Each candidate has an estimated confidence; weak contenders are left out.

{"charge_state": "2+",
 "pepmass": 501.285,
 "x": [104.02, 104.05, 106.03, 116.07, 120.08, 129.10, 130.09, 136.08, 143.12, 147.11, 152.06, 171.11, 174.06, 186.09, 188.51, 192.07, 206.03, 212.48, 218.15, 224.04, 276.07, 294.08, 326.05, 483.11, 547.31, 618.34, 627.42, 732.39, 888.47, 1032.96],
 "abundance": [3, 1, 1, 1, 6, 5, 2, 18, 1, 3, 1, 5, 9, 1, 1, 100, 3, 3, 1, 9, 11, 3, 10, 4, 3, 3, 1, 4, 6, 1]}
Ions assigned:
- y_1-18, 129.10
- y_1-17, 130.09
- a_2, 143.12
- y_1, 147.11
- b_2, 171.11
- y_5, 547.31
- y_6, 618.34
- y_7, 732.39
- y_9, 888.47
Potential peptides:
  IGVNAGSLE(+14.02)K | 0.35
Precursor neutral mass: 1000.555 Da

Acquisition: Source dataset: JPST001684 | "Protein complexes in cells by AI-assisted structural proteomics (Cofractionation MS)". The specimen is from Bacillus subtilis subsp. subtilis str. 168. The sample: strain: 168. Cleaved with trypsin. Measurements were performed with Q Exactive as the instrument.